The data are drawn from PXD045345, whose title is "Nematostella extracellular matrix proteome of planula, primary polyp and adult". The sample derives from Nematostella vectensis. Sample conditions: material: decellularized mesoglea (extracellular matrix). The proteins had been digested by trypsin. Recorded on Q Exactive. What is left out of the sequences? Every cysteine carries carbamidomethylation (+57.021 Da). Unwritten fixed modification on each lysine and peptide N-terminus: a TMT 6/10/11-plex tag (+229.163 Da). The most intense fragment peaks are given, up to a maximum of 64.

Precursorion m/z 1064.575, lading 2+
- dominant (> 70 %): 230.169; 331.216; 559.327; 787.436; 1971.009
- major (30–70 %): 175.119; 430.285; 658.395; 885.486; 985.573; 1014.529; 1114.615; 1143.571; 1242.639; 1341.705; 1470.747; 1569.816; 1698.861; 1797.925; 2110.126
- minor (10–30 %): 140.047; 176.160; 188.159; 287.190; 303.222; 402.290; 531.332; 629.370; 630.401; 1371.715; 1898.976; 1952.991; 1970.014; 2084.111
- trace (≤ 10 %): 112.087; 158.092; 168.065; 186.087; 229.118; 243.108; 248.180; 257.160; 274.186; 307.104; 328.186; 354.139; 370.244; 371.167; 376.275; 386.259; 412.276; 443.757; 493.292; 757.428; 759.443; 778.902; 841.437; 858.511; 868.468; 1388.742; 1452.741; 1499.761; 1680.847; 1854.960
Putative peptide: TVEVEVVEEQQGGQLVR (confidence 0.99)
Modifications: only the fixed ones
Calculated monoisotopic mass: 2127.1375 Da
Explained intensity: 78%
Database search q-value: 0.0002
Taxon: Nematostella vectensis
Neutral mass: 2127.135 Da
Residues the ladder does not order: G12-L15
Fragment ions:
112.087  R-NH3 immonium
158.092  y1-NH3+
175.119  y1+
186.087  int QG
229.118  int VE
230.169  intact tag
243.108  int QGG
257.160  y2-NH3+
274.186  y2+
303.222  a1+
328.186  int VEV
331.216  b1+
370.244  y3-NH3+
371.167  int QQGG
402.290  a2+
412.276  b2-H2O+
430.285  b2+
531.332  a3+
559.327  b3+
629.370  y6+
630.401  a4+
658.395  b4+
757.428  y7+
759.443  a5+
787.436  b5+
868.468  y8-NH3+
885.486  y8+
985.573  b7+
1014.529  y9+
1114.615  b8+
1143.571  y10+
1242.639  y11+
1341.705  y12+
1371.715  b10+
1452.741  y13-H2O+
1470.747  y13+
1499.761  b11+
1569.816  y14+
1680.847  y15-H2O+
1698.861  y15+
1797.925  y16+
1854.960  b15+